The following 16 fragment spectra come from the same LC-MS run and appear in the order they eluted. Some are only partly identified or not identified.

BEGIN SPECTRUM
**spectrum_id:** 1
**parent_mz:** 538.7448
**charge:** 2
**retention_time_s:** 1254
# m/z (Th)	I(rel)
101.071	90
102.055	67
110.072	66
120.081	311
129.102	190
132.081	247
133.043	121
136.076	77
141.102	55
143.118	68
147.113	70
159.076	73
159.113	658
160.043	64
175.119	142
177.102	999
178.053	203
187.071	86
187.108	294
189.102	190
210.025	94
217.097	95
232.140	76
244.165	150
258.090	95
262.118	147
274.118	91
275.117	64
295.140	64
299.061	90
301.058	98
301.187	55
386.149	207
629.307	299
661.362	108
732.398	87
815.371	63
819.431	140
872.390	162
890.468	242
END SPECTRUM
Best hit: [Carbamidomethyl]-FGGEPC[Carbamidomethyl]QPK [70%]
Identified fragments:
- Imm-Q, 101.071
- Imm-E, 102.055
- Imm-F, 120.081
- y1-H2O+, 129.102
- Imm-C(cam), 133.043
- y1+, 147.113
- a1+, 177.102
- y2+, 244.165
- b2+, 262.118
- int. PC[Carbamidomethyl]Q, 386.149
- y5+, 629.307
- y7+, 815.371
- y8+, 872.390

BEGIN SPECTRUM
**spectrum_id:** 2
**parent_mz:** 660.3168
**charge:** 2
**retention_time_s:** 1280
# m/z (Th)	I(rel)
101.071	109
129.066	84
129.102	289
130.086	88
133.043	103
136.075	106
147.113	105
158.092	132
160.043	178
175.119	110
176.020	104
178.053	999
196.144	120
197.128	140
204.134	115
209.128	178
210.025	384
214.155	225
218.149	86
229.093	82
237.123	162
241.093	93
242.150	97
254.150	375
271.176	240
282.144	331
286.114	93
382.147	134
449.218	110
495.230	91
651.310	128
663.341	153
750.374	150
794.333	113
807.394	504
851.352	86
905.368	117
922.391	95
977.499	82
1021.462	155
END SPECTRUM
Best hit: [Carbamidomethyl]-QIVQDTEC[Carbamidomethyl]AAK [40%]
Identified fragments:
- Imm-Q, 101.071
- y1-H2O+, 129.102
- y1-NH3+, 130.086
- Imm-C(cam), 133.043
- y1+, 147.113
- a1+, 158.092
- y2+, 218.149
- a2+, 271.176
- b2-NH3+, 282.144
- y4+, 449.218
- precursor-H2O++, 651.310
- y7+, 794.333
- y8-NH3+, 905.368
- y8+, 922.391
- y9+, 1021.462

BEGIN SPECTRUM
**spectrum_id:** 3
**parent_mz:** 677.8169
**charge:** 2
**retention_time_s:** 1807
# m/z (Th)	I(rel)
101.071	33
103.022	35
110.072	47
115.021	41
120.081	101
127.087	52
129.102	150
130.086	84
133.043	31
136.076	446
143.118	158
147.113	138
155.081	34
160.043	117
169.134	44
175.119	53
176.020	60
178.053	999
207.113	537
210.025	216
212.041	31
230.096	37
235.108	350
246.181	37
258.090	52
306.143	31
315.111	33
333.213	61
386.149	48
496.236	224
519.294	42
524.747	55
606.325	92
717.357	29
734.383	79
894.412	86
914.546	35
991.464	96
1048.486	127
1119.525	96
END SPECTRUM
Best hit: AYAGPC[Carbamidomethyl]QSWSVK at M+1 [99%]
Bonds covered: 10 of 11
Identified fragments:
- Imm-Q, 101.071
- int. GP-CO, 127.087
- y1-H2O+, 129.102
- y1-NH3+, 130.086
- Imm-C(cam), 133.043
- Imm-Y, 136.076
- y1+, 147.113
- int. GP, 155.081
- a2+, 207.113
- int. PC[Carbamidomethyl]-CO, 230.096
- b2+, 235.108
- y2+, 246.181
- int. PC[Carbamidomethyl], 258.090
- b3+, 306.143
- int. GPC[Carbamidomethyl], 315.111
- y3+, 333.213
- int. PC[Carbamidomethyl]Q, 386.149
- y8++, 496.236
- y4+, 519.294
- y9++, 524.747
- y5+, 606.325
- y6-NH3+, 717.357
- y6+, 734.383
- y7+, 894.412
- y8+, 991.464
- y9+, 1048.486
- y10+, 1119.525

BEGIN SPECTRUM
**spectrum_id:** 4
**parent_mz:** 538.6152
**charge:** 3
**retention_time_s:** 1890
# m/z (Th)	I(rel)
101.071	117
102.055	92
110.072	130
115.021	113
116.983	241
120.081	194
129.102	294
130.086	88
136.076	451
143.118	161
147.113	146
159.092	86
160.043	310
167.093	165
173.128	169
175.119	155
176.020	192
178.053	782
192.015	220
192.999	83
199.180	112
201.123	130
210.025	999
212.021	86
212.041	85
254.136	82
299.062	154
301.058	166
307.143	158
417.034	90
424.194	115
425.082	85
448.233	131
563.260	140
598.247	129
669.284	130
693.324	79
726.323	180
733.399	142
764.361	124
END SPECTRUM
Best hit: [Carbamidomethyl]-HTQIITVATGDLC[Carbamidomethyl]K [30%] or H[Carbamidomethyl]TQIITVATGDLC[Carbamidomethyl]K [10%]
Identified fragments for the leading candidate:
- Imm-Q, 101.071
- Imm-H, 110.072
- y1-H2O+, 129.102
- y1-NH3+, 130.086
- y1+, 147.113
- a1+, 167.093
- y2+, 307.143
- b3+, 424.194
- y6+, 693.324
- b6-H2O+, 733.399
- y7+, 764.361

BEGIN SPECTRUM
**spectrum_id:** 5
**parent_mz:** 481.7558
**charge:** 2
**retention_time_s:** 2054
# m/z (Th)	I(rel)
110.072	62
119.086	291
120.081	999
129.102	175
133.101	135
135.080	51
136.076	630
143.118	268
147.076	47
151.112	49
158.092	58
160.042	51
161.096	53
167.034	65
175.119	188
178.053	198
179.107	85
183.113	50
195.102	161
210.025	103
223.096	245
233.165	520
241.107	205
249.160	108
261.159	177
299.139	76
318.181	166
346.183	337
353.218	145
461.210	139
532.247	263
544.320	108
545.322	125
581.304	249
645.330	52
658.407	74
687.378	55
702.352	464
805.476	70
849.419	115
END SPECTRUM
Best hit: LFGLAN[Deamidated]GNR [98%]
Bonds covered: 7 of 8
Identified fragments:
- Imm-F, 120.081
- y1-NH3+, 158.092
- y1+, 175.119
- a2+, 233.165
- b2+, 261.159
- b3+, 318.181
- y3+, 346.183
- y4+, 461.210
- y5+, 532.247
- y6+, 645.330
- y7+, 702.352
- y8+, 849.419

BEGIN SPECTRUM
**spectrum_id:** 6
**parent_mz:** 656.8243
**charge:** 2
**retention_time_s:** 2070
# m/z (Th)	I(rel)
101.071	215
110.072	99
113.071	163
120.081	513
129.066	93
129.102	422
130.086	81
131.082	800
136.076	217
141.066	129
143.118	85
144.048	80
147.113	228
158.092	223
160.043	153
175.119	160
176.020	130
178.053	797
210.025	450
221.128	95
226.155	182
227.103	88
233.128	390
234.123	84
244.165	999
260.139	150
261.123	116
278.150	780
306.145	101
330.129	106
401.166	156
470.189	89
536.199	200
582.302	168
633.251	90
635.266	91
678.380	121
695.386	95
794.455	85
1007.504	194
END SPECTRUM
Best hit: [Carbamidomethyl]-TFDDVAYSIPK [70%]
Identified fragments:
- Imm-F, 120.081
- y1-H2O+, 129.102
- y1-NH3+, 130.086
- a1+, 131.082
- Imm-Y, 136.076
- y1+, 147.113
- y2-H2O+, 226.155
- y2+, 244.165
- a2+, 278.150
- b2+, 306.145
- int. DDV, 330.129
- int. DDVA, 401.166
- b4+, 536.199
- b5+, 635.266
- y6+, 678.380
- y9+, 1007.504

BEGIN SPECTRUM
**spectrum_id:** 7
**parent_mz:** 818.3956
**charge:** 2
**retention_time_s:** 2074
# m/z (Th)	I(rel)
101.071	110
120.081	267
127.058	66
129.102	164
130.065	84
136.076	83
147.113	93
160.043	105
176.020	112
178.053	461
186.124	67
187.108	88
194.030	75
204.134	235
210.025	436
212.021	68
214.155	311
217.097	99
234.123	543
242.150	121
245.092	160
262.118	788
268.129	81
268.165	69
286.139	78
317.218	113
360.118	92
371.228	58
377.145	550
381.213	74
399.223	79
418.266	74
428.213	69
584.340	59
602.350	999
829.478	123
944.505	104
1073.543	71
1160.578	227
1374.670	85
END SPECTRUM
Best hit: NFDVSEDGGIPSTIGK [99%]
Bonds covered: 11 of 15; Peptide ends: one end was not made by the enzyme
Identified fragments:
- Imm-F, 120.081
- y1-H2O+, 129.102
- y1+, 147.113
- y2-H2O+, 186.124
- y2-NH3+, 187.108
- y2+, 204.134
- a2+, 234.123
- b2-NH3+, 245.092
- b2+, 262.118
- int. PST-H2O, 268.129
- int. GIP, 268.165
- int. PST, 286.139
- y3+, 317.218
- b3-NH3+, 360.118
- b3+, 377.145
- int. IPST, 399.223
- y4+, 418.266
- y6-H2O+, 584.340
- y6+, 602.350
- y9+, 829.478
- y10+, 944.505
- y11+, 1073.543
- y12+, 1160.578
- y14+, 1374.670

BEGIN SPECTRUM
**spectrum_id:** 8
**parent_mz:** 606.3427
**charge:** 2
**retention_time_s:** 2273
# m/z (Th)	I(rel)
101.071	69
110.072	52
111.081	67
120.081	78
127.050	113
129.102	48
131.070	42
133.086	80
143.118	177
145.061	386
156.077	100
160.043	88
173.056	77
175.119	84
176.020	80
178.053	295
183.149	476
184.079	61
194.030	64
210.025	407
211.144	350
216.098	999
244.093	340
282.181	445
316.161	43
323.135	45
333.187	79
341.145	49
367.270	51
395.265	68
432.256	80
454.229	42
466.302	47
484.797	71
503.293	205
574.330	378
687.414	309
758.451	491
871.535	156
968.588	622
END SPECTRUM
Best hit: [Carbamidomethyl]-DAPLALAAVTGR [85%]
Bonds covered: 10 of 11
Identified fragments:
- a1+, 145.061
- b1+, 173.056
- y1+, 175.119
- int. PL-CO, 183.149
- int. PL, 211.144
- a2+, 216.098
- b2+, 244.093
- int. APL, 282.181
- y3-NH3+, 316.161
- b3-H2O+, 323.135
- y3+, 333.187
- b3+, 341.145
- int. PLAL, 395.265
- y4+, 432.256
- b4+, 454.229
- int. PLALA, 466.302
- y10++, 484.797
- y5+, 503.293
- y6+, 574.330
- y7+, 687.414
- y8+, 758.451
- y9+, 871.535
- y10+, 968.588

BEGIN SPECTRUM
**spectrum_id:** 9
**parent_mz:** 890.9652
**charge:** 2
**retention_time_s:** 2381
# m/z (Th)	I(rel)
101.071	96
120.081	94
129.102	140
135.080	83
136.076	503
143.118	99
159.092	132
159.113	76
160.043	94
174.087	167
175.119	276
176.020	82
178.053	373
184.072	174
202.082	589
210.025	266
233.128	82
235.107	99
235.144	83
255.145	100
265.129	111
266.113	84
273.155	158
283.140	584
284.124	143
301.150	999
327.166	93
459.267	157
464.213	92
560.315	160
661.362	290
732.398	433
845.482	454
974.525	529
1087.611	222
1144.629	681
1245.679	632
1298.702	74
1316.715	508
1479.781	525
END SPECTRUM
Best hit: NSVYATGLELATTGAGVR at M+1 [99%]
Bonds covered: 13 of 17
Identified fragments:
- Imm-Y, 136.076
- a2+, 174.087
- y1+, 175.119
- b2-H2O+, 184.072
- b2+, 202.082
- int. YA, 235.107
- a3+, 273.155
- b3-H2O+, 283.140
- b3-NH3+, 284.124
- b3+, 301.150
- y5+, 459.267
- b4+, 464.213
- y6+, 560.315
- y7+, 661.362
- y8+, 732.398
- y9+, 845.482
- y10+, 974.525
- y11+, 1087.611
- y12+, 1144.629
- y13+, 1245.679
- y14-H2O+, 1298.702
- y14+, 1316.715
- y15+, 1479.781

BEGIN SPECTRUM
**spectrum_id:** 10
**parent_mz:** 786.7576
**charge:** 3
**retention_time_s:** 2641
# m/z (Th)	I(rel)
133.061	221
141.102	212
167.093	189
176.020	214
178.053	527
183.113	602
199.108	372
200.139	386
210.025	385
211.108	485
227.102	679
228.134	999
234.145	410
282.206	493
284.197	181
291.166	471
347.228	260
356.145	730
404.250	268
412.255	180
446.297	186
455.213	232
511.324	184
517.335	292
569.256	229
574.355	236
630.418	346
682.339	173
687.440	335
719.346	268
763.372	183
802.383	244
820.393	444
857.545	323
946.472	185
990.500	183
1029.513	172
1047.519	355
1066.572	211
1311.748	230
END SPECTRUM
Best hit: LNPAEH[Carbamidomethyl]NLTPEEVNILAVISK [65%] or LNPAE[Carbamidomethyl]HNLTPEEVNILAVISK [5%]
Identified fragments for the leading candidate:
- a2+, 200.139
- b2-NH3+, 211.108
- b2+, 228.134
- y2+, 234.145
- int. LAV, 284.197
- y3+, 347.228
- int. PEE, 356.145
- int. NILA, 412.255
- y4+, 446.297
- int. PEEV, 455.213
- y5+, 517.335
- int. PEEVN, 569.256
- y6+, 630.418
- int. PEEVNI, 682.339
- b6+, 719.346
- y8+, 857.545
- b8+, 946.472
- b9-H2O+, 1029.513
- b9+, 1047.519
- y12+, 1311.748

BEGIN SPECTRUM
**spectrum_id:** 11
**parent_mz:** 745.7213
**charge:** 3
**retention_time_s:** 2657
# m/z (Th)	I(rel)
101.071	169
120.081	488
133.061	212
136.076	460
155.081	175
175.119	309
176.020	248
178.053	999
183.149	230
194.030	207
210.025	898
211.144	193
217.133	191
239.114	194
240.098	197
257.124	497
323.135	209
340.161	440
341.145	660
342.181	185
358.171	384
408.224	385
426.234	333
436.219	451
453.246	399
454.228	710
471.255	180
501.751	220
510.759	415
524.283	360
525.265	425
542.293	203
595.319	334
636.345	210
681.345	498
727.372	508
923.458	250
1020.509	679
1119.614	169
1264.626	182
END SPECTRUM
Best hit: LDAPIVTYPPFPGTEANYLR at M+1 [90%]
Bonds covered: 6 of 19
Identified fragments:
- Imm-F, 120.081
- Imm-Y, 136.076
- y1+, 175.119
- int. PPF, 342.181
- y9-H2O++, 501.751
- y9++, 510.759
- y5+, 636.345
- y12++, 681.345
- y8+, 923.458
- y9+, 1020.509
- y11+, 1264.626

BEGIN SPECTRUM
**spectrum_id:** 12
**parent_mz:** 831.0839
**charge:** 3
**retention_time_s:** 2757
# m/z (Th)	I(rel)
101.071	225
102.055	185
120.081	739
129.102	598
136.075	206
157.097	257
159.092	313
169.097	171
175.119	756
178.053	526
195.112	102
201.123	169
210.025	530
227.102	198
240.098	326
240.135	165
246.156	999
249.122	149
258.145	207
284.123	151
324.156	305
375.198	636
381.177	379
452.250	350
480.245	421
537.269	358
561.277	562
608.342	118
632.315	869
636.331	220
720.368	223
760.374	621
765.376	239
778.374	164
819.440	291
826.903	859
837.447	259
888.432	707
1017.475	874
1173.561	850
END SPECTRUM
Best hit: VGTFFTLAPPEGVGVEQQAWEAR at M+2 [90%]
Bonds covered: 13 of 22
Identified fragments:
- Imm-Q, 101.071
- Imm-E, 102.055
- Imm-F, 120.081
- a2+, 129.102
- b2+, 157.097
- Imm-W, 159.092
- int. AP, 169.097
- y1+, 175.119
- int. PP, 195.112
- int. PE, 227.102
- b3-H2O+, 240.135
- y2+, 246.156
- int. TF, 249.122
- b3+, 258.145
- int. PEG, 284.123
- int. PPE, 324.156
- y3+, 375.198
- int. PPEG, 381.177
- int. PPEGV, 480.245
- int. PPEGVG, 537.269
- y4+, 561.277
- y5+, 632.315
- y6+, 760.374
- y14++, 778.374
- b8-H2O+, 819.440
- y15++, 826.903
- b8+, 837.447
- y7+, 888.432
- y8+, 1017.475
- y10+, 1173.561

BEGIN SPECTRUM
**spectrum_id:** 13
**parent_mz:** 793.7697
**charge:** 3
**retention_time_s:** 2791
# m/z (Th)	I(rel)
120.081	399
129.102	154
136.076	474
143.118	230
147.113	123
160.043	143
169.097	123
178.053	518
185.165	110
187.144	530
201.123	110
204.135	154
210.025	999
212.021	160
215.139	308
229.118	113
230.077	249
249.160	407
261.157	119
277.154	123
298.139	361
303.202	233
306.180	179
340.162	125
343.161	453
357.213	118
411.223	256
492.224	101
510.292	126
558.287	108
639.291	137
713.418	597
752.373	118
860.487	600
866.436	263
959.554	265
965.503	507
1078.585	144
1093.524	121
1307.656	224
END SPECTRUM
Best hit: TLTAVH[Carbamidomethyl]DAVLNDLVFPAEIVGK [65%] or TLTAVHD[Carbamidomethyl]AVLNDLVFPAEIVGK [5%]
Identified fragments for the leading candidate:
- Imm-F, 120.081
- y1-H2O+, 129.102
- y1+, 147.113
- int. PA, 169.097
- a2+, 187.144
- int. DL-CO, 201.123
- y2+, 204.135
- b2+, 215.139
- int. DL, 229.118
- int. ND, 230.077
- int. PAE, 298.139
- y3+, 303.202
- int. LND, 343.161
- y7++, 357.213
- int. PAEI, 411.223
- int. PAEIV, 510.292
- y7+, 713.418
- y8+, 860.487
- b8+, 866.436
- y9+, 959.554
- b9+, 965.503
- b10+, 1078.585
- b12+, 1307.656

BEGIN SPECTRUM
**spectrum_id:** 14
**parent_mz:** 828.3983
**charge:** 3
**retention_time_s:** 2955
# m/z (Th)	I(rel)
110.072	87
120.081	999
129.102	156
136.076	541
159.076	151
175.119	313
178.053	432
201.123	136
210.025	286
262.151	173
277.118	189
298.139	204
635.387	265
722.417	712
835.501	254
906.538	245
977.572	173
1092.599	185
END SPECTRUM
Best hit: SAFESSPAEFSSYDAALSAYLLR at M+1 [90%]
Bonds covered: 8 of 22
Identified fragments:
- Imm-F, 120.081
- Imm-Y, 136.076
- b2+, 159.076
- y1+, 175.119
- int. LS, 201.123
- int. FE, 277.118
- int. PAE, 298.139
- y5+, 635.387
- y6+, 722.417
- y7+, 835.501
- y8+, 906.538
- y9+, 977.572
- y10+, 1092.599

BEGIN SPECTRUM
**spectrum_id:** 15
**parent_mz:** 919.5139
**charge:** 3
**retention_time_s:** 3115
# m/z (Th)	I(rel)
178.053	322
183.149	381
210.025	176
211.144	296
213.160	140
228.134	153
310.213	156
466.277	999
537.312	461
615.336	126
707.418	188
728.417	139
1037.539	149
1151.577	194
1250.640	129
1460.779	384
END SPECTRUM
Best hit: STLAELLQLNIVPIVNTNDAVAPPPR at M+1 [65%] or STLAELLQLN[Deamidated]IVPIVNTNDAVAPPPR [20%]
Identified fragments for the leading candidate:
- int. PI-CO, 183.149
- int. PI, 211.144
- int. IV, 213.160
- int. LN, 228.134
- int. IVP, 310.213
- y4+, 466.277
- y5+, 537.312
- b6+, 615.336
- y7+, 707.418
- b7+, 728.417
- y10+, 1037.539
- y11+, 1151.577
- y12+, 1250.640
- y14+, 1460.779

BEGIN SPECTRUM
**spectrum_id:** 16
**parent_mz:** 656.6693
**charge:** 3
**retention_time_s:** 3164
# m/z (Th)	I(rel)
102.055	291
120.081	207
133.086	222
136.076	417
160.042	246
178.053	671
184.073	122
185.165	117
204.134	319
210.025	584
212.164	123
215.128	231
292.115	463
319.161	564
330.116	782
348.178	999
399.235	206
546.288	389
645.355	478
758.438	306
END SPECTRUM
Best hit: GGSPYTYLEELIVNIN[Deamidated]GK [90%]
Bonds covered: 5 of 17
Identified fragments:
- Imm-E, 102.055
- Imm-Y, 136.076
- b3-H2O+, 184.073
- y2+, 204.134
- y3+, 319.161
- y5+, 546.288
- y6+, 645.355
- y7+, 758.438

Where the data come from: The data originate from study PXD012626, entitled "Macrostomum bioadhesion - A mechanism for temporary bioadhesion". Source species: Macrostomum lignano. Recorded for this sample: strain: DV1; material: adhesive footprints. Peptides were produced with trypsin as the protease. The instrument in this experiment was Q Exactive; ions were fragmented by HCD.